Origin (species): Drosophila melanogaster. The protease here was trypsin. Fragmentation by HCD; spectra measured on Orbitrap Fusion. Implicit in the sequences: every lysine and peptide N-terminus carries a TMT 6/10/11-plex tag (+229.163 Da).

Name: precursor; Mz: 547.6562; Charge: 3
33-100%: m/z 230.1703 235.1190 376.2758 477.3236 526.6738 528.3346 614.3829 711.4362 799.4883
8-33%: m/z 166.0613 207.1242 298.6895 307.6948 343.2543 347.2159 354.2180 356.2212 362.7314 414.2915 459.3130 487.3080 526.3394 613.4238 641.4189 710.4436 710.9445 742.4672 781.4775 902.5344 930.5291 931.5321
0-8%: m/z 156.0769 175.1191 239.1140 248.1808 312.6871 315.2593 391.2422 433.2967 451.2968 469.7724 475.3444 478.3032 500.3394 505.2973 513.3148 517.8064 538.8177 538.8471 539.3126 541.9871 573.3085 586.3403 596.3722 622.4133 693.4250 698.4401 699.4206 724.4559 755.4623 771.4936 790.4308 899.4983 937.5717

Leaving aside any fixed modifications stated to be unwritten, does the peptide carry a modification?
No, none to report.

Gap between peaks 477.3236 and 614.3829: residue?
The difference is 137.0593, which corresponds to histidine (H), residue mass 137.0589.

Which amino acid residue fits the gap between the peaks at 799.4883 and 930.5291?
Here the gap is 131.0408, a match for methionine (M) with its residue mass of 131.0405.

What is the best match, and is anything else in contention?
LANLTGMPHTK (firm)

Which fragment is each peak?
207.1242 internal-PH-CO | 230.1703 cleaved tag | 235.1190 internal-PH | 239.1140 internal-HT | 298.6895 y3-H2O^2+ | 307.6948 y3^2+ | 315.2593 a1 | 343.2543 b1 | 347.2159 y4-H2O^2+ | 356.2212 y4^2+ | 376.2758 y1 | 414.2915 b2 | 459.3130 y2-H2O | 477.3236 y2 | 500.3394 a3 | 528.3346 b3 | 541.9871 p-NH3^3+ | 596.3722 y3-H2O | 613.4238 a4 | 614.3829 y3 | 641.4189 b4 | 693.4250 y4-H2O | 711.4362 y4 | 724.4559 b5-H2O | 742.4672 b5 | 771.4936 a6 | 781.4775 b6-H2O | 799.4883 b6 | 899.4983 y6 | 902.5344 a7 | 930.5291 b7 | 931.5321 b7 isotope

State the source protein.
IP09819p (Dmel\CG15602, Q4QQ70), residues 156 to 166.

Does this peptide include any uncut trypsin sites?
No.